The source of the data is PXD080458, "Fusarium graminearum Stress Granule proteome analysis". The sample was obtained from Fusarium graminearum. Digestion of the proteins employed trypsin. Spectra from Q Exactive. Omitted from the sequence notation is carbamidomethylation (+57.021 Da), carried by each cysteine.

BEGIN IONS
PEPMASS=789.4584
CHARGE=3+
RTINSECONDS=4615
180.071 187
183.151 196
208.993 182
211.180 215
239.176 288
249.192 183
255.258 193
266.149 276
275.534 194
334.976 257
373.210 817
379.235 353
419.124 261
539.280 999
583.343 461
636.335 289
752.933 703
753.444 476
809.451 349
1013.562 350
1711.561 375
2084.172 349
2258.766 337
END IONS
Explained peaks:
ion	m/z
y3 +PEK	373.210
y5 +PL	583.343
y9	1013.562
y14++	752.933
b2 +[Delta:H(2)C(2)]-VL	239.176
b5 +GQD	539.280
b6 +P	636.335
a2	211.180
int PPA	266.149
int IPPA	379.235
Matches:
- [Delta:H(2)C(2)]-VLGQDPLIPPALLTSEIPLPEK (40%)
Measured neutral mass: 2365.353 Da